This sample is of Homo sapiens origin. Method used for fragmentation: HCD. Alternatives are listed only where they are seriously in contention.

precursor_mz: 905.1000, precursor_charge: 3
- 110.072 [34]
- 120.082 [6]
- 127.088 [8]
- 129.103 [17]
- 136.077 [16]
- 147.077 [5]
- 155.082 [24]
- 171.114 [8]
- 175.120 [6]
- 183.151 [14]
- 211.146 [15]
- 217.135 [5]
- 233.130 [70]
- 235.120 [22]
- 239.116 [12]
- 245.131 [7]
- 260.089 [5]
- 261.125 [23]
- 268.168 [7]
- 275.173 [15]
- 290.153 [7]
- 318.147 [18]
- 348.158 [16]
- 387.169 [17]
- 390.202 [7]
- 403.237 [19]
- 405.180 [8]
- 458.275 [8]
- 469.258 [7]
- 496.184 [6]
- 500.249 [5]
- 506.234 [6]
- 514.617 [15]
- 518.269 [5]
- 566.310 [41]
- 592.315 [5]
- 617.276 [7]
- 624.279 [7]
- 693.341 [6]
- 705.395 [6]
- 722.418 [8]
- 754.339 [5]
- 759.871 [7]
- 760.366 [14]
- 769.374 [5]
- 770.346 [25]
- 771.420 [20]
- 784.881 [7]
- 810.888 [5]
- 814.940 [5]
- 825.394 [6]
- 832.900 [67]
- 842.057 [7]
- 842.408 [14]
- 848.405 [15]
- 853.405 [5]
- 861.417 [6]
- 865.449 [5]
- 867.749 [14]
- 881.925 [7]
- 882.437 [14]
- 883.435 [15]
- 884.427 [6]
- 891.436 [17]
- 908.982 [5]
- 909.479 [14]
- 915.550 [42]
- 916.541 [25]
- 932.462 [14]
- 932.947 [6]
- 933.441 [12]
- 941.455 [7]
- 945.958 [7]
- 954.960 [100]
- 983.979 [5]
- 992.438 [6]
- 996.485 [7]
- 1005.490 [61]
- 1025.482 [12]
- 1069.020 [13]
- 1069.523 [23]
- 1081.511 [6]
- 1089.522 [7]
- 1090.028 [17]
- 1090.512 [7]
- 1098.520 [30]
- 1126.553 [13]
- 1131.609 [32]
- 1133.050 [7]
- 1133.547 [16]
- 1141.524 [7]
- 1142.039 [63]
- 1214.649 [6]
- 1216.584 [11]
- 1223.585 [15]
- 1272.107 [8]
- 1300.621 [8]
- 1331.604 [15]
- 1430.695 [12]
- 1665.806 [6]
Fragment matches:
m/z 147.08: y1
m/z 275.17: y2
m/z 390.20: y3
m/z 770.35: y6
m/z 883.44: y7
m/z 1069.52: y8
m/z 1216.58: y9
m/z 1331.60: y10
m/z 1430.70: y11
m/z 832.90: y13 2+
m/z 954.96: y15 2+
m/z 1005.49: y16 2+
m/z 1098.52: y17 2+
m/z 1142.04: y18 2+
m/z 1223.59: y19 2+
m/z 1272.11: y20 2+
m/z 848.41: y20 3+
m/z 1300.62: y21 2+
m/z 171.11: b2
m/z 268.17: b3
m/z 518.27: b5
m/z 945.96: y15-H2O 2+
m/z 996.49: y16-H2O 2+
m/z 1089.52: y17-H2O 2+
m/z 1090.03: y17-NH3 2+
m/z 1133.05: y18-H2O 2+
m/z 1133.55: y18-NH3 2+
m/z 500.25: b5-H2O
m/z 884.43: b8-H2O
m/z 127.09: int. GP-CO
m/z 155.08: int. GP
m/z 217.14: int. PF-CO
m/z 233.13: int. PY-CO
m/z 235.12: int. PH
m/z 245.13: int. PF
m/z 261.13: int. PY
m/z 318.15: int. GPY
m/z 348.16: int. PYS
m/z 405.18: int. GPYS
m/z 496.18: int. HQDD
m/z 693.34: int. PFPHVD
m/z 110.07: imm H
m/z 120.08: imm F
m/z 136.08: imm Y
Leading candidate: IGPYSWTPFPHVDFWLHQDDKQ (99%)
Mods: none | Calculated monoisotopic mass: 2712.2761 Da | Explained intensity: 58% | Source protein: Protein N-terminal asparagine amidohydrolase (NTAN1, Q96AB6) | Residues: 227-248 | Neutral mass: 2712.278 Da